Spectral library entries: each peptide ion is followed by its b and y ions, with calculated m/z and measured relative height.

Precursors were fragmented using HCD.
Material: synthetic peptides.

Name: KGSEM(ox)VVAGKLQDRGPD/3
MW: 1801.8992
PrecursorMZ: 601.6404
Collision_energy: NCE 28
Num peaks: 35
134.045 4 y1
186.124 27 b2
231.098 47 y2
288.119 7 y3
324.655 3 b6 2+
374.189 11 b7 2+
400.698 24 y7 2+
402.198 4 b4
444.220 15 y4
464.746 16 y8 2+
493.257 25 y9 2+
502.266 7 b10 2+
528.775 25 y10 2+
549.234 11 b5
558.808 44 b11 2+
578.309 14 y11 2+
622.837 11 b12 2+
627.844 7 y12 2+
648.302 26 b6
680.350 15 b13 2+
687.306 63 y6
701.361 11 y13 2+
747.371 24 b7
758.401 9 b14 2+
765.883 5 y14 2+
786.912 7 b15 2+
800.390 69 y7
809.399 18 y15 2+
818.408 25 b8
837.909 100 y16 2+
875.429 22 b9
928.485 4 y8
985.506 18 y9
1003.524 15 b10
1056.543 17 y10

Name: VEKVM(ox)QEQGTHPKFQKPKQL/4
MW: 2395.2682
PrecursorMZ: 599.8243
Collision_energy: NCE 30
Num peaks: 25
132.102 9 y1
229.118 49 b2
260.160 15 y2
357.213 9 b3
366.191 7 b6 2+
430.713 17 b7 2+
456.282 14 b4
485.308 46 y4
494.742 6 b8 2+
557.343 35 y9 2+
603.317 8 b5
625.872 11 y10 2+
676.396 11 y11 2+
680.695 24 y17 3+
704.907 55 y12 2+
713.046 7 b18 3+
723.393 91 y18 3+
766.407 100 y19 3+
768.936 37 y13 2+
833.457 16 y14 2+
888.530 8 y7
897.487 14 y15 2+
971.004 7 y16 2+
1020.538 9 y17 2+
1113.678 15 y9

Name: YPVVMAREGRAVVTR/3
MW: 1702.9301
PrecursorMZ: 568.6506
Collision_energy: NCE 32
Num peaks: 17
175.119 28 y1
261.123 16 b2
360.192 8 b3
375.235 4 y3
379.735 100 y7 2+
444.257 4 y8 2+
545.341 11 y5
580.306 11 b10 2+
615.824 6 b11 2+
623.346 10 y11 2+
665.358 13 b12 2+
672.880 15 y12 2+
714.893 14 b13 2+
722.414 26 y13 2+
765.417 14 b14 2+
770.941 23 y14 2+
946.482 29 b8

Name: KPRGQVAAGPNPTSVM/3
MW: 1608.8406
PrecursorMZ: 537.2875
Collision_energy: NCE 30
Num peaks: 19
150.058 25 y1
249.127 11 y2
333.706 1 b6 2+
336.159 1 y3
369.224 3 b7 2+
404.743 3 b8 2+
433.254 8 b9 2+
481.780 5 b10 2+
534.259 3 y5
538.802 100 b11 2+
587.328 3 b12 2+
637.852 8 b13 2+
666.405 2 b6
681.368 14 b14 2+
730.902 6 b15 2+
737.442 4 b7
808.479 6 b8
865.500 5 b9
1076.596 8 b11

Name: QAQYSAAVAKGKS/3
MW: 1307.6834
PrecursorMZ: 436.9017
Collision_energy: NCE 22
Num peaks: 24
106.050 31 y1
200.103 14 b2
210.134 1 y4 2+
245.653 3 y5 2+
291.166 4 y3
295.187 8 y6 2+
328.162 3 b3
330.706 13 y7 2+
366.224 24 y8 2+
409.740 91 y9 2+
419.261 5 y4
490.298 21 y5
491.272 100 y10 2+
538.280 2 b11 2+
555.301 22 y11 2+
589.367 12 y6
590.820 10 y12 2+
602.328 4 b12 2+
649.294 2 b6
660.404 8 y7
720.331 2 b7
731.441 4 y8
818.473 3 y9
981.536 1 y10

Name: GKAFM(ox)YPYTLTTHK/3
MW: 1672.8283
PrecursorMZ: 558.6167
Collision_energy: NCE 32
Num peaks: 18
147.113 78 y1
186.124 51 b2
276.136 15 b5 2+
284.172 41 y2
300.179 7 y5 2+
350.703 16 y6 2+
385.219 27 y3
404.229 13 b4
406.194 22 b7 2+
480.761 27 y8 2+
486.267 81 y4
551.265 44 b5
599.351 63 y5
700.399 100 y6
714.328 86 b6
863.462 31 y7
960.515 43 y8
1075.492 11 b9

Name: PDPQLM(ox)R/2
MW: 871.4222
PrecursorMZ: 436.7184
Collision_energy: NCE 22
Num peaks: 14
175.119 1 y1
213.087 60 b2
282.152 1 y4 2+
310.140 1 b3
322.154 2 y2
330.679 100 y5 2+
388.192 8 y6 2+
435.238 4 y3
438.198 1 b4
551.282 1 b5
563.297 3 y4
660.350 84 y5
698.318 1 b6
775.377 10 y6

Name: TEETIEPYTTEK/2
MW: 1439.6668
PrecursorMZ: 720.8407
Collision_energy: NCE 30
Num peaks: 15
147.113 22 y1
231.098 100 b2
276.155 8 y2
360.140 25 b3
377.203 10 y3
461.188 18 b4
478.251 12 y4
574.272 11 b5
641.314 7 y5
703.314 24 b6
738.367 92 y6
867.409 49 y7
980.494 26 y8
1081.541 29 y9
1210.584 28 y10

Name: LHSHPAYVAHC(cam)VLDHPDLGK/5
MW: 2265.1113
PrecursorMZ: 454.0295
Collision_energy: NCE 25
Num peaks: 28
147.113 18 y1
204.134 14 y2
238.124 9 b4 2+
251.150 40 b2
265.153 100 y5 2+
317.218 27 y3
322.169 22 b6 2+
326.171 9 b9 3+
333.682 10 y6 2+
338.182 10 b3
371.858 15 b10 3+
385.194 7 y10 3+
430.880 11 y11 3+
432.245 20 y4
447.738 13 y8 2+
453.235 10 b8 2+
475.241 39 b4
488.754 21 b9 2+
497.272 17 y9 2+
529.298 39 y5
534.261 26 b14 3+
541.936 29 y14 3+
565.615 18 y15 3+
577.287 37 y10 2+
597.966 39 y16 3+
666.357 11 y6
800.888 32 b14 2+
894.468 9 y8